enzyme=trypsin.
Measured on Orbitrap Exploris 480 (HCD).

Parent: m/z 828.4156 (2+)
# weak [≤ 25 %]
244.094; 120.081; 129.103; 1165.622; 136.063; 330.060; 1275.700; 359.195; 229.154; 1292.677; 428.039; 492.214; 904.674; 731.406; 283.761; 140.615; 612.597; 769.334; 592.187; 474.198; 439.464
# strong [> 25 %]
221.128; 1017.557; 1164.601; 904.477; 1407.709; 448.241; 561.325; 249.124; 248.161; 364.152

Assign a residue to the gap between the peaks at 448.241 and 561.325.
The residue mass of leucine or isoleucine (L/I) is 113.084, which matches the gap of 113.084.

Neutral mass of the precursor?
1654.817 Da, the result of (m/z minus 1.00728) times 2.

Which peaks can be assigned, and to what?
| m/z | ion |
|---|---|
| 248.161 | y2 +TK |
| 448.241 | y4 +AE |
| 561.325 | y5 +L |
| 904.477 | y8 +DEV |
| 1017.557 | y9 +I |
| 1164.601 | y10 +F |
| 1292.677 | y11 +Q |
| 1407.709 | y12 +D |
| 249.124 | b2 +TF |
| 364.152 | b3 +D |
| 492.214 | b4 +Q |
| 129.103 | y1-H2O |
| 359.195 | y3-H2O |
| 474.198 | b4-H2O |
| 221.128 | a2 |
| 244.094 | int DQ |
| 120.081 | imm. F |

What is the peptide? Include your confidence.
TFDQFIDEVLAETK
Reliability: near certain, 99%

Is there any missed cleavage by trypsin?
None present.

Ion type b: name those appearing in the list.
b2, b3 and b4.

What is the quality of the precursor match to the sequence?
The calculated m/z is 828.4118, so the error is +4.6 ppm.